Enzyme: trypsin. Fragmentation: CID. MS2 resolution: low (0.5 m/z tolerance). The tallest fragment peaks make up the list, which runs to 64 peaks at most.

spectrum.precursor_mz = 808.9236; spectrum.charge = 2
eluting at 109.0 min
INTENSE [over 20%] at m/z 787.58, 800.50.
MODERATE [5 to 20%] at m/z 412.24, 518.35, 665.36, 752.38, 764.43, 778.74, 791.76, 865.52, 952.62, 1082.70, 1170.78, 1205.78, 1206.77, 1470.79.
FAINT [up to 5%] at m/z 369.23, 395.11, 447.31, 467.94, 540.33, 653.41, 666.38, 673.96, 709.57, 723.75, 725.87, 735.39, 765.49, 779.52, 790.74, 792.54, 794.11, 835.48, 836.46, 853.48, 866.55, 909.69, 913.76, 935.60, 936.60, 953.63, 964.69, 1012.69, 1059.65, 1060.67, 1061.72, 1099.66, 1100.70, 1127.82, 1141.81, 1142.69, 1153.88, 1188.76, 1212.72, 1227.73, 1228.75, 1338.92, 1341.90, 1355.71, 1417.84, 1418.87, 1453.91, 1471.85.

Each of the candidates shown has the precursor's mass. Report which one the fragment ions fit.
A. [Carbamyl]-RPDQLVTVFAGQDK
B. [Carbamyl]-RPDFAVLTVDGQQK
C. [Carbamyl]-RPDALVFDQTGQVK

A
Number of matched b and y ions: 21 for A, 7 for B and 6 for C.

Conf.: 0.85
Identified fragments: 1205.78 is y11, 665.36 is y6, 865.52 is y8, 952.62 is b8, 1470.79 is b13, 1206.77 is y11 M+1, 752.38 is b6, 412.24 is b3, 518.35 is y5, 1082.70 is b9-NH3, 1170.78 is b10, 764.43 is y7, 1060.67 is y10-NH3, 1099.66 is b9, 447.31 is y4, 735.39 is b6-NH3, 1417.84 is y13, 1471.85 is b13 M+1, 1453.91 is b13-NH3, 853.48 is b7, 1355.71 is b12, 935.60 is b8-NH3, 964.69 is y9, 1061.72 is y10-NH3 M+1, 1227.73 is b11, 1418.87 is y13 M+1, 835.48 is b7-H2O, 866.55 is y8 M+1, 1188.76 is y11-NH3, 653.41 is b5, 540.33 is b4, 1100.70 is b9 M+1, 936.60 is b8-NH3 M+1, 765.49 is y7 M+1, 666.38 is y6 M+1, 1059.65 is y10-H2O, 953.63 is b8 M+1